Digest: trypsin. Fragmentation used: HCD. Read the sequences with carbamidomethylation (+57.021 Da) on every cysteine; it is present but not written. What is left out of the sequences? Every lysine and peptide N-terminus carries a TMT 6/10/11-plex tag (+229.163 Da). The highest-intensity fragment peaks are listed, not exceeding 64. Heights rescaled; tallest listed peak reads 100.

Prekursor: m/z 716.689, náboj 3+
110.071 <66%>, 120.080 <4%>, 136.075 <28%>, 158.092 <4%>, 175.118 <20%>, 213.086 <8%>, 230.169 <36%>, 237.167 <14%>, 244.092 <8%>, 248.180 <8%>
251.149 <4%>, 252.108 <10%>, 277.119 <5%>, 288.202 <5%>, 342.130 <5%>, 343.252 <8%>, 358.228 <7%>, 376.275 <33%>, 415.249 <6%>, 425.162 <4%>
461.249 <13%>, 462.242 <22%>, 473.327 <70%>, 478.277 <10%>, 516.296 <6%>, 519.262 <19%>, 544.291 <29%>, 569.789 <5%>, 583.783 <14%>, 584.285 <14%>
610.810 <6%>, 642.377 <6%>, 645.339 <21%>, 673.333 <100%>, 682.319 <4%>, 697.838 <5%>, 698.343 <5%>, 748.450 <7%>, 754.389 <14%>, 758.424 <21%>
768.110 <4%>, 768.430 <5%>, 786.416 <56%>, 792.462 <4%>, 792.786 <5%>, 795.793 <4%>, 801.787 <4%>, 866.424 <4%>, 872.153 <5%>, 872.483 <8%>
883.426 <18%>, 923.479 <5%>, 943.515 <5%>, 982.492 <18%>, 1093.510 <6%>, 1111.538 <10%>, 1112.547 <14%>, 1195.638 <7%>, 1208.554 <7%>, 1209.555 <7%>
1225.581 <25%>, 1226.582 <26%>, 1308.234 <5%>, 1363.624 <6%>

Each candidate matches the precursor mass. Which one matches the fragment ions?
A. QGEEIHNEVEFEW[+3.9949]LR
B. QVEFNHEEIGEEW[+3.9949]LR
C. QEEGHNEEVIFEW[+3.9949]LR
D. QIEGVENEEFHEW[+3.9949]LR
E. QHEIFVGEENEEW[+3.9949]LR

A fits best. b and y ions with a match: 18 for A, 4 for B, 7 for C, 4 for D and 4 for E.

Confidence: high, 90%
Peak annotations: 673.333 (b4+) | 110.071 (imm. H) | 786.416 (b5+) | 230.169 (intact tag) | 544.291 (b3+) | 1226.582 (y9+ M+1) | 1225.581 (y9+) | 462.242 (b6++) | 758.424 (a5+) | 645.339 (a4+) | 175.118 (y1+) | 519.262 (b7++) | 883.426 (y6+) | 982.492 (y7+) | 584.285 (b8++ M+1) | 754.389 (y5+) | 1112.547 (y8+ M+1) | 583.783 (b8++) | 461.249 (y3-NH3+) | 1111.538 (y8+) | 252.108 (internal HN) | 478.277 (y3+) | 244.092 (internal NE) | 358.228 (b1+) | 1209.555 (y9-NH3+ M+1) | 1208.554 (y9-NH3+) | 516.296 (a3+) | 415.249 (b2+) | 923.479 (b6+) | 277.119 (internal EF) | 698.343 (b10++ M+1) | 288.202 (y2+) | 697.838 (b10++) | 251.149 (internal IH) | 120.080 (imm. F) | 158.092 (y1-NH3+)